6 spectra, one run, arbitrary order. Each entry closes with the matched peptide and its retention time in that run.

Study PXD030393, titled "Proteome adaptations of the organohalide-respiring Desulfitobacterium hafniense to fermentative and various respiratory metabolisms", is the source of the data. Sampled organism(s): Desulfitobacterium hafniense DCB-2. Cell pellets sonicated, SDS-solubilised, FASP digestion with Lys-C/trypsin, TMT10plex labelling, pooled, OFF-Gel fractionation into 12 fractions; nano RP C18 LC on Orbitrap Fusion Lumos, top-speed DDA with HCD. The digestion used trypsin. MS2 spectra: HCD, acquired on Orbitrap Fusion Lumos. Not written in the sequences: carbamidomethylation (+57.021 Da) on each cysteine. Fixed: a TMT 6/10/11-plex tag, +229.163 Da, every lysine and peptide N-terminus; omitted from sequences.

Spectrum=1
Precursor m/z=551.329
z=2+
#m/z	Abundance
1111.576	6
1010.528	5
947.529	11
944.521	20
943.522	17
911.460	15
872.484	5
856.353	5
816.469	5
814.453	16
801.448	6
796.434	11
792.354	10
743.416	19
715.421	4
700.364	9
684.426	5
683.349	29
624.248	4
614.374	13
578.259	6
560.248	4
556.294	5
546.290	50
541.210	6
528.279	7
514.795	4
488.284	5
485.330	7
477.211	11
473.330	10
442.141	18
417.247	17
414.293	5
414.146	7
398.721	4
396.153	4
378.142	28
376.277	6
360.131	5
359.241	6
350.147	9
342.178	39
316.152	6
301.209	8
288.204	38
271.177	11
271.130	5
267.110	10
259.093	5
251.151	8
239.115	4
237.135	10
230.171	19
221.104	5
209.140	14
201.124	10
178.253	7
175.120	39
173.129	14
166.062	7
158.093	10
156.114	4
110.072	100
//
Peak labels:
175.120 → y1+
288.204 → y2+
359.241 → y3+
488.284 → y4+
801.448 → y7+
301.209 → b1+
414.293 → b2+
485.330 → b3+
614.374 → b4+
743.416 → b5+
814.453 → b6+
158.093 → y1-NH3+
271.177 → y2-NH3+
715.421 → a5+
230.171 → cleaved tag
Likeliest peptide: AIAEEAIR (99%)
RT: 67.6 min

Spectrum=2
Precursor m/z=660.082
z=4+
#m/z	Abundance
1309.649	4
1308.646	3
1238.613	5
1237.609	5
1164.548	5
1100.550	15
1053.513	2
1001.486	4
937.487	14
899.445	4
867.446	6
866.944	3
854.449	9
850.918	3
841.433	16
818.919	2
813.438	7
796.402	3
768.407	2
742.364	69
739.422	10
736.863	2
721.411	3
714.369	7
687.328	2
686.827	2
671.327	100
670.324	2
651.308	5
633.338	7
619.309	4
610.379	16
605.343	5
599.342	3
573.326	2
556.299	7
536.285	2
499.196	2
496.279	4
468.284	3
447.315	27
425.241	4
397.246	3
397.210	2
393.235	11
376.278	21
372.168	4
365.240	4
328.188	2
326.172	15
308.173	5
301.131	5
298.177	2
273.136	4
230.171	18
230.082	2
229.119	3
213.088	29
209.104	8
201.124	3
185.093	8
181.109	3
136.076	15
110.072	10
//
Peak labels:
376.278 → y1+
447.315 → y2+
610.379 → y3+
739.422 → y4+
854.449 → y5+
1001.486 → y6+
1164.548 → y7+
651.308 → y8++
686.827 → y9++
393.235 → b1+
556.299 → b2+
671.327 → b3+
742.364 → b4+
841.433 → b5+
1053.513 → b7+
818.919 → b12++
721.411 → y4-H2O+
937.487 → y6-CH4SO+
1100.550 → y7-CH4SO+
1237.609 → y8-CH4SO+
619.309 → y8-CH4SO++
1308.646 → y9-CH4SO+
365.240 → a1+
714.369 → a4+
813.438 → a5+
181.109 → int AH-CO
185.093 → int PD-CO
201.124 → int DI-CO
209.104 → int AH
213.088 → int PD
229.119 → int DI
273.136 → int HY-CO
301.131 → int HY
308.173 → int VAH
326.172 → int PDI
328.188 → int DIV
372.168 → int AHY
425.241 → int VPDI
496.279 → int PDIVA
633.338 → int PDIVAH
110.072 → immonium H
136.076 → immonium Y
230.171 → cleaved tag
687.328 → y9++ iso1
1238.613 → y8-CH4SO+ iso1
1309.649 → y9-CH4SO+ iso1
Likeliest peptide: YYDAVPDIVAHYM[+15.9949]DEYAK (99%)
RT: 101.8 min

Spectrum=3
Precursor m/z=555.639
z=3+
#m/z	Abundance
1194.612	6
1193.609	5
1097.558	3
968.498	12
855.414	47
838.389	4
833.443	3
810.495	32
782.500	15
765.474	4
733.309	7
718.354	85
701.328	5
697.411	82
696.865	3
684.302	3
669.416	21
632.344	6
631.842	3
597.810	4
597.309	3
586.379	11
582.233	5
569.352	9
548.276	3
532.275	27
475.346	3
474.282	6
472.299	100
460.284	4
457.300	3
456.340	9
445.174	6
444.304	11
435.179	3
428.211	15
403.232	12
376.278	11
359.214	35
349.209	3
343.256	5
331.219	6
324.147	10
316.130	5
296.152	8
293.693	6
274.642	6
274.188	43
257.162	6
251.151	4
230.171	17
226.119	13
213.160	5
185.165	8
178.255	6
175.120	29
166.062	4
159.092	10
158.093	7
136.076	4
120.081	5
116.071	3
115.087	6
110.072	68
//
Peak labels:
175.120 → y1+
274.188 → y2+
403.232 → y3+
532.275 → y4+
718.354 → y5+
855.414 → y6+
428.211 → y6++
968.498 → y7+
1193.609 → y9+
597.309 → y9++
359.214 → b1+
472.299 → b2+
569.352 → b3+
697.411 → b4+
810.495 → b5+
474.282 → b6++
631.842 → b8++
158.093 → y1-NH3+
257.162 → y2-NH3+
701.328 → y5-NH3+
838.389 → y6-NH3+
331.219 → a1+
444.304 → a2+
669.416 → a4+
782.500 → a5+
226.119 → int PQ
251.151 → int IH
296.152 → int HW-CO
316.130 → int WE
324.147 → int HW
445.174 → int WEE
582.233 → int HWEE
110.072 → immonium H
159.092 → immonium W
230.171 → cleaved tag
597.810 → y9++ iso1
1194.612 → y9+ iso1
Likeliest peptide: ELPQIHWEEVR (99%)
RT: 87.1 min

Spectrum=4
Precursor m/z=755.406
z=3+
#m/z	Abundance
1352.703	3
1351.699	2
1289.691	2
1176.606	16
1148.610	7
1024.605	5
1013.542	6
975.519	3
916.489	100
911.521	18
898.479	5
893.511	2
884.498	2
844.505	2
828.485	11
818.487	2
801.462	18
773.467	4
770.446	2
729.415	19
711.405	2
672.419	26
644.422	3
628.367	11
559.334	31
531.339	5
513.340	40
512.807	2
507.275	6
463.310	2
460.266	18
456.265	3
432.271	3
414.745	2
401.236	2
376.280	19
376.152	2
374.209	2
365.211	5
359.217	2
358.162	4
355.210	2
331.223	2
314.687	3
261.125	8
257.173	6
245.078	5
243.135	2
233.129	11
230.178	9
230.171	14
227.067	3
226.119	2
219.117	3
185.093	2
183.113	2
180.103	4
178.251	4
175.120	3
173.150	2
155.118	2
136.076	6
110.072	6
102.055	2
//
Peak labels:
376.280 → y1+
513.340 → y2+
257.173 → y2++
628.367 → y3+
314.687 → y3++
729.415 → y4+
365.211 → y4++
828.485 → y5+
414.745 → y5++
975.519 → y6+
331.223 → b1+
460.266 → b2+
559.334 → b3+
672.419 → b4+
801.462 → b5+
916.489 → b6+
1013.542 → b7+
1176.606 → b8+
1289.691 → b9+
711.405 → y4-H2O+
911.521 → y6-CH4SO+
1024.605 → y7-CH4SO+
898.479 → b6-H2O+
432.271 → a2+
531.339 → a3+
644.422 → a4+
773.467 → a5+
1148.610 → a8+
227.067 → int ED-H2O
233.129 → int PY-CO
243.135 → int LE
245.078 → int ED
261.125 → int PY
358.162 → int LED
374.209 → int PYI
376.152 → int DPY
102.055 → immonium E
110.072 → immonium H
136.076 → immonium Y
230.171 → cleaved tag
Likeliest peptide: TEVLEDPYIM[+15.9949]VTDHK (99%)
RT: 87.8 min

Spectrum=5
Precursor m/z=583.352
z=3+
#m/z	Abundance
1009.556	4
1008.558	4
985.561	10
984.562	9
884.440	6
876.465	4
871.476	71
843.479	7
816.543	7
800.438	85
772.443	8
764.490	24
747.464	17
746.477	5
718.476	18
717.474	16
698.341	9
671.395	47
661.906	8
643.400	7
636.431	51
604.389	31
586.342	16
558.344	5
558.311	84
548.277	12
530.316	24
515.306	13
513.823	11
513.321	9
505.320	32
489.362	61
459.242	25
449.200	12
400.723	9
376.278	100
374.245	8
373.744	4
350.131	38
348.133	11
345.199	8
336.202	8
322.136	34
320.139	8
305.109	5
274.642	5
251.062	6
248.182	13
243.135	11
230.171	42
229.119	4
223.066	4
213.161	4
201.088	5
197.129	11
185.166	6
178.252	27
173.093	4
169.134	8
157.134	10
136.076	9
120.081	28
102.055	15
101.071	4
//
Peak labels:
376.278 → y1+
489.362 → y2+
636.431 → y3+
764.490 → y4+
345.199 → b1+
459.242 → b2+
558.311 → b3+
671.395 → b4+
800.438 → b5+
871.476 → b6+
984.562 → b7+
746.477 → y4-H2O+
747.464 → y4-NH3+
530.316 → a3+
643.400 → a4+
772.443 → a5+
843.479 → a6+
173.093 → int EA-CO
185.166 → int VL-CO
201.088 → int EA
213.161 → int VL
243.135 → int LE
101.071 → immonium Q
102.055 → immonium E
120.081 → immonium F
230.171 → cleaved tag
985.561 → b7+ iso1
Likeliest peptide: DNVLEAIQFLK (99%)
RT: 120.4 min

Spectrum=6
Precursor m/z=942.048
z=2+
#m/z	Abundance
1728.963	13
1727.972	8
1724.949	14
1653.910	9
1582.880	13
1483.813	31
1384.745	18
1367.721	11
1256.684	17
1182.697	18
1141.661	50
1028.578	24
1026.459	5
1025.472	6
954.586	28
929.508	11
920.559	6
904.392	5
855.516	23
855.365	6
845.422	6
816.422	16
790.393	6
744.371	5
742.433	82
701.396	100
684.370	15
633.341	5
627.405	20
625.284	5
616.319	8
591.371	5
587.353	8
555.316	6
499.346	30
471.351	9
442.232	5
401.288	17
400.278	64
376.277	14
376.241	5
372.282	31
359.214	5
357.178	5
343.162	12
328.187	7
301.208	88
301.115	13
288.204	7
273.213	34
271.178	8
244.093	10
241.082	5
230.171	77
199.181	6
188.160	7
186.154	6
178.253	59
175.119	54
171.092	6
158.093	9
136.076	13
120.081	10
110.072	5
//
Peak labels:
175.119 → y1+
288.204 → y2+
401.288 → y3+
587.353 → y5+
701.396 → y6+
816.422 → y7+
929.508 → y8+
1028.578 → y9+
1141.661 → y10+
1256.684 → y11+
1384.745 → y12+
1483.813 → y13+
1582.880 → y14+
301.208 → b1+
400.278 → b2+
499.346 → b3+
627.405 → b4+
742.433 → b5+
855.516 → b6+
954.586 → b7+
1182.697 → b9+
158.093 → y1-NH3+
271.178 → y2-NH3+
684.370 → y6-NH3+
1367.721 → y12-NH3+
273.213 → a1+
372.282 → a2+
471.351 → a3+
244.093 → int QD
301.115 → int NGE
328.187 → int DIV
343.162 → int VQD
357.178 → int QDI
442.232 → int VVQD
230.171 → cleaved tag
Likeliest peptide: AVVQDIVLDNGELLR (99%)
RT: 107.3 min